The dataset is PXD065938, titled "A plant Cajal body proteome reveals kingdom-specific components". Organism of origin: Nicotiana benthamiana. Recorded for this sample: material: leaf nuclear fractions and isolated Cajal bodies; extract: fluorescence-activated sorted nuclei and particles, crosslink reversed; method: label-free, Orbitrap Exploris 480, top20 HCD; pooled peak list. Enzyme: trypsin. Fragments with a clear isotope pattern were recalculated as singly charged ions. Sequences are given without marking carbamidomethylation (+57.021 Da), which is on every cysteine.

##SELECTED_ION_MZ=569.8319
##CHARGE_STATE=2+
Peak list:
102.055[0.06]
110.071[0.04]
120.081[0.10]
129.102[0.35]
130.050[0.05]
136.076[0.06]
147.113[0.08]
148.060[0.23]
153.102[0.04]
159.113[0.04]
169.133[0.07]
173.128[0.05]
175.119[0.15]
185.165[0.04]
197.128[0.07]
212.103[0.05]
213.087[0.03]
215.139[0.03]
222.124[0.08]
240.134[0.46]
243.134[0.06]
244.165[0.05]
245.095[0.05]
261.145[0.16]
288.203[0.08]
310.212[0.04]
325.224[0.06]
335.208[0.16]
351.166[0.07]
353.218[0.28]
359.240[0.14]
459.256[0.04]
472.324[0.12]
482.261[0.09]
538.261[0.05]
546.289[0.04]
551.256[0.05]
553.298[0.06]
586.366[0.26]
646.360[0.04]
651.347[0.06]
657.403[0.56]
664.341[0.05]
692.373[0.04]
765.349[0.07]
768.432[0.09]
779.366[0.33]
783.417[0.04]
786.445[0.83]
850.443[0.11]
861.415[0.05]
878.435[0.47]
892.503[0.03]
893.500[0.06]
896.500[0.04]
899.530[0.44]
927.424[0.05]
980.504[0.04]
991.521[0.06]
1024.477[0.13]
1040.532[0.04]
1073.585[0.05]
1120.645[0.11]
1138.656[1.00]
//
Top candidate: (pyro)-QKIEANLALR, secure
Mods: cyclisation to pyroglutamate on the N-terminus; Matched intensity: 57%; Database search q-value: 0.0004; Neutral mass: 1137.649 Da; Order not fixed by the main ion series: Q1-K2
Peak assignments: E immonium 102.055, y1 175.119, IE-CO internal 215.139, b2-H2O 222.124, b2 240.134, IE internal 243.134, y2 288.203, a3 325.224, b3-H2O 335.208, b3 353.218, y3 359.240, y4 472.324, b4 482.261, b5 553.298, y5 586.366, y6 657.403, y7-H2O 768.432, y7 786.445, y8 899.530, precursor 1138.656